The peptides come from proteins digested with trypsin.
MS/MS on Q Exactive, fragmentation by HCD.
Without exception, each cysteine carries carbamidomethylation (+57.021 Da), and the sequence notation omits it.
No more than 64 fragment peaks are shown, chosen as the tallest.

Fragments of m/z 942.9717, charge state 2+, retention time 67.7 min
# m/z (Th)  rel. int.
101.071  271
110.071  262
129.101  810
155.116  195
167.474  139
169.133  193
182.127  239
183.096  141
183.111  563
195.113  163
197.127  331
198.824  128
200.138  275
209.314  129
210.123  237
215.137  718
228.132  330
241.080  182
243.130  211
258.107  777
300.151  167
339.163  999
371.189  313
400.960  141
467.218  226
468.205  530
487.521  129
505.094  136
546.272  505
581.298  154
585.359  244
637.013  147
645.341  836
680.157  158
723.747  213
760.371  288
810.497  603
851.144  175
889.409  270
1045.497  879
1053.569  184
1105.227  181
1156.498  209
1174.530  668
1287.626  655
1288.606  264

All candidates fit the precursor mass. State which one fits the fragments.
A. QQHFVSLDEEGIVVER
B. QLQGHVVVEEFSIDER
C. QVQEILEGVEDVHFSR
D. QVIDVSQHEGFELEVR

Option C. The matched b and y ions number 1 for A, 0 for B, 8 for C and 1 for D.

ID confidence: very high, 99%
Peak identities: 339.16 = b3-NH3 | 1045.50 = y9 | 645.34 = y5 | 258.11 = QE internal | 215.14 = EI-CO internal | 1174.53 = y10 | 1287.63 = y11 | 468.21 = b4-NH3 | 546.27 = y4 | 228.13 = b2 | 371.19 = QEI internal | 760.37 = y6 | 200.14 = a2 | 101.07 = a1 | 889.41 = y7 | 110.07 = imm. H | 210.12 = b2-H2O | 467.22 = b4-H2O | 243.13 = EI internal | 300.15 = LEG internal